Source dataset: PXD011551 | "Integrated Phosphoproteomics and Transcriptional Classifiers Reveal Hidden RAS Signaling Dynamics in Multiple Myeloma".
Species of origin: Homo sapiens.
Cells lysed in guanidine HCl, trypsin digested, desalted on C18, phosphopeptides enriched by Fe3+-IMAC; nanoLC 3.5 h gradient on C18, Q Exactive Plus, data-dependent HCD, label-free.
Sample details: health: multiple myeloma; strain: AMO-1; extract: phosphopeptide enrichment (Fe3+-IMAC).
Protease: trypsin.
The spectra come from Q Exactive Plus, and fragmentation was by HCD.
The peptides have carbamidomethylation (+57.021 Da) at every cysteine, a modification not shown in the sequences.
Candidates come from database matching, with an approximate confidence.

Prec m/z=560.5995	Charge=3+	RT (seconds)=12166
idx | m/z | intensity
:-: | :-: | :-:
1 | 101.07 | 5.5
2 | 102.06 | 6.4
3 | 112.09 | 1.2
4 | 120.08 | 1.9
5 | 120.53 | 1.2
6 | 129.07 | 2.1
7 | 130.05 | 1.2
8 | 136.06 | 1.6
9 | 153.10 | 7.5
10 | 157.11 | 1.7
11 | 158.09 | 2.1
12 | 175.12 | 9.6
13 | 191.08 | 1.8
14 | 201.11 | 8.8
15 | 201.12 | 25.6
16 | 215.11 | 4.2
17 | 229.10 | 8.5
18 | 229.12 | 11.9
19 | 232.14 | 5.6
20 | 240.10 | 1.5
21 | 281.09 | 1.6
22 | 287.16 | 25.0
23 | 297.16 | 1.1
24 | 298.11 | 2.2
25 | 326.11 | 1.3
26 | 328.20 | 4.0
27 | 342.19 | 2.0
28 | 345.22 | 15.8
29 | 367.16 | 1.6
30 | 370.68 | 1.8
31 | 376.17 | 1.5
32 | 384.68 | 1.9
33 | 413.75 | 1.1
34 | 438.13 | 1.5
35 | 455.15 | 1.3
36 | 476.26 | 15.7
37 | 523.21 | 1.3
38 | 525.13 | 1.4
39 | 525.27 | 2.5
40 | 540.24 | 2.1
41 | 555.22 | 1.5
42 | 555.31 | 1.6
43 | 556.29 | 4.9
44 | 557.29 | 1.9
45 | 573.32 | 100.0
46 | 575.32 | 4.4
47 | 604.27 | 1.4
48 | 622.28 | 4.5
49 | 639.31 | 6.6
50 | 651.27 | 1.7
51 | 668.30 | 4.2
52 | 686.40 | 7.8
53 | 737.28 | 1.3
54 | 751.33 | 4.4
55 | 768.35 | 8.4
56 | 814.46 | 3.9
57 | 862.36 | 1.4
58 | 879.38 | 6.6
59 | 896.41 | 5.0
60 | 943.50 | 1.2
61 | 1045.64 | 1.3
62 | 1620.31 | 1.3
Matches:
- DLIS(+79.97)NNEQLPMLGR - 99%
Chemical formula: C67H115N20O26PS | Calculated mass: 1678.7750 Da | Error: +1.0 ppm | Intensity explained: 80% | Protein: HLA class II histocompatibility antigen gamma chain (CD74, P04233) | Protein positions: 22-35 | Species: Homo sapiens
Peak identities: 573.32 = y5, 201.12 = a2, 287.16 = y5(2+), 345.22 = y3, 476.26 = y4, 229.12 = b2, 175.12 = y1, 201.11 = internal PM-CO, 229.10 = internal PM, 768.35 = b7-H3PO4, 686.40 = y6, 639.31 = b6-H3PO4, 102.06 = E immonium, 232.14 = y2, 101.07 = Q immonium, 896.41 = b8-H3PO4, 556.29 = y5-NH3, 215.11 = y2-NH3, 328.20 = y3-NH3, 814.46 = y7, 525.27 = b5-H3PO4, 158.09 = y1-NH3, 342.19 = internal LPM, 157.11 = y1-H2O, 281.09 = internal IS(+79.97), 525.13 = internal S(+79.97)NNE, 737.28 = b6, 943.50 = y8, 112.09 = R-NH3 immonium